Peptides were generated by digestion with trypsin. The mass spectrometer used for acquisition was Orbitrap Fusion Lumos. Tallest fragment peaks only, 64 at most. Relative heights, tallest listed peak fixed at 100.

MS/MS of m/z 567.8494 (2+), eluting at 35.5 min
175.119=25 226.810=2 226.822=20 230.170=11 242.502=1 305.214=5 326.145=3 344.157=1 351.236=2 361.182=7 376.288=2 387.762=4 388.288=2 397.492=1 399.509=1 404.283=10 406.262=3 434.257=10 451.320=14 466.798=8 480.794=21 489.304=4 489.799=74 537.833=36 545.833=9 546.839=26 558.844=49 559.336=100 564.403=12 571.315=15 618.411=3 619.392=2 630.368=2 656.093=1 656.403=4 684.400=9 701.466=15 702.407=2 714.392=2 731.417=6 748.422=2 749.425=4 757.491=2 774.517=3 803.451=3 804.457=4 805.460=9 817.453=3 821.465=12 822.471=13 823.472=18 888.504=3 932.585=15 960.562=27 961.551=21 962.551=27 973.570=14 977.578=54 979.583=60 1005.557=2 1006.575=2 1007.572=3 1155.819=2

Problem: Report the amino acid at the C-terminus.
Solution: The residue is arginine (R).

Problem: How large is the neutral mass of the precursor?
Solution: Take the m/z, subtract 1.00728, multiply what remains by 2, and you get 1133.684 Da.

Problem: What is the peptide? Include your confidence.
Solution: (tmtpro)-VTLRGER (90%)

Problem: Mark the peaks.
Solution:
ion	m/z
y1	175.119
whole tag	305.214
y3-NH3	344.157
y3	361.182
a1	376.288
b4++	387.762
b1	404.283
b6++	480.794
prec-H2O++	558.844
prec-NH3++	559.336
b3	618.411
y5	630.368
y6-NH3	714.392
y6	731.417
b4-NH3	757.491
b4	774.517

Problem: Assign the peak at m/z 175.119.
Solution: m/z 175.119 is assigned as y1, that is, the last residue (R), charge 1+.

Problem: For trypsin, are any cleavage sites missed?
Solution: Missed sites: 1, after R4.